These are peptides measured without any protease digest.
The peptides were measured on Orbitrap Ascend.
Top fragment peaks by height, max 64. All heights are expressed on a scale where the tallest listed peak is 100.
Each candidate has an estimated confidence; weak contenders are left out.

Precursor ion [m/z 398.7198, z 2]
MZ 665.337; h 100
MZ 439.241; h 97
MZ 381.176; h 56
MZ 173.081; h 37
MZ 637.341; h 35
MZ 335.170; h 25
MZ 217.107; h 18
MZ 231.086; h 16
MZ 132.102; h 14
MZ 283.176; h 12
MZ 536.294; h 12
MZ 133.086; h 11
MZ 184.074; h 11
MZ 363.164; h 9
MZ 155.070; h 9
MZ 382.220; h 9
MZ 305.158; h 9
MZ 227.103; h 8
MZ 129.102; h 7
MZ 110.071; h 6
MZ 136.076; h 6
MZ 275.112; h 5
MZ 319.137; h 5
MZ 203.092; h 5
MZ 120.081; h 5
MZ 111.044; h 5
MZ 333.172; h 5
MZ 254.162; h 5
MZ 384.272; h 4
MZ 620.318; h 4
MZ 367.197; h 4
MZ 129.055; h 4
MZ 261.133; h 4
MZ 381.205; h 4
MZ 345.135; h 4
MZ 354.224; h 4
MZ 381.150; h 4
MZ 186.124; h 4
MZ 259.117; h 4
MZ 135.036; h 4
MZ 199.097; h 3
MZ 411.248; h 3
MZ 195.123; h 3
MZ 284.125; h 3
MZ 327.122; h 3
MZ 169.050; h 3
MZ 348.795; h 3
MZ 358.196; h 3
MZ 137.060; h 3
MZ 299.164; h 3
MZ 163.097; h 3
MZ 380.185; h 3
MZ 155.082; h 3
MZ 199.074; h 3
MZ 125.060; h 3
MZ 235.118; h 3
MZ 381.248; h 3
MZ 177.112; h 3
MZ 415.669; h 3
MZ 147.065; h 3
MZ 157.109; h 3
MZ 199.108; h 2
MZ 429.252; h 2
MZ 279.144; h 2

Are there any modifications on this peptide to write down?
The answer is no.

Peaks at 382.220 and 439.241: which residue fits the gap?
Between the peaks lies a gap of 57.021, matching glycine (G), for which the residue mass is 57.021.

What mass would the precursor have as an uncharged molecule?
Multiplying (m/z − 1.00728) by 2 gives a neutral mass of 795.425 Da.

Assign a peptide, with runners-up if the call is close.
- RPGAGPEL [0.95]

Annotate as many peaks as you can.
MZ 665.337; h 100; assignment b7
MZ 439.241; h 97; assignment b5
MZ 381.176; h 56; assignment ?
MZ 173.081; h 37; assignment ?
MZ 637.341; h 35; assignment a7
MZ 335.170; h 25; assignment ?
MZ 217.107; h 18; assignment ?
MZ 231.086; h 16; assignment ?
MZ 132.102; h 14; assignment y1
MZ 283.176; h 12; assignment ?
MZ 536.294; h 12; assignment b6
MZ 133.086; h 11; assignment ?
MZ 184.074; h 11; assignment ?
MZ 363.164; h 9; assignment ?
MZ 155.070; h 9; assignment ?
MZ 382.220; h 9; assignment b4
MZ 305.158; h 9; assignment ?
MZ 227.103; h 8; assignment ?
MZ 129.102; h 7; assignment ?
MZ 110.071; h 6; assignment ?
MZ 136.076; h 6; assignment ?
MZ 275.112; h 5; assignment ?
MZ 319.137; h 5; assignment ?
MZ 203.092; h 5; assignment ?
MZ 120.081; h 5; assignment ?
MZ 111.044; h 5; assignment ?
MZ 333.172; h 5; assignment b7 2+
MZ 254.162; h 5; assignment b2
MZ 384.272; h 4; assignment ?
MZ 620.318; h 4; assignment ?
MZ 367.197; h 4; assignment ?
MZ 129.055; h 4; assignment ?
MZ 261.133; h 4; assignment ?
MZ 381.205; h 4; assignment ?
MZ 345.135; h 4; assignment ?
MZ 354.224; h 4; assignment a4
MZ 381.150; h 4; assignment ?
MZ 186.124; h 4; assignment ?
MZ 259.117; h 4; assignment ?
MZ 135.036; h 4; assignment ?
MZ 199.097; h 3; assignment ?
MZ 411.248; h 3; assignment a5
MZ 195.123; h 3; assignment ?
MZ 284.125; h 3; assignment internal-GPE
MZ 327.122; h 3; assignment ?
MZ 169.050; h 3; assignment ?
MZ 348.795; h 3; assignment ?
MZ 358.196; h 3; assignment y3
MZ 137.060; h 3; assignment ?
MZ 299.164; h 3; assignment ?
MZ 163.097; h 3; assignment ?
MZ 380.185; h 3; assignment ?
MZ 155.082; h 3; assignment ?
MZ 199.074; h 3; assignment ?
MZ 125.060; h 3; assignment ?
MZ 235.118; h 3; assignment ?
MZ 381.248; h 3; assignment ?
MZ 177.112; h 3; assignment ?
MZ 415.669; h 3; assignment ?
MZ 147.065; h 3; assignment ?
MZ 157.109; h 3; assignment ?
MZ 199.108; h 2; assignment ?
MZ 429.252; h 2; assignment ?
MZ 279.144; h 2; assignment ?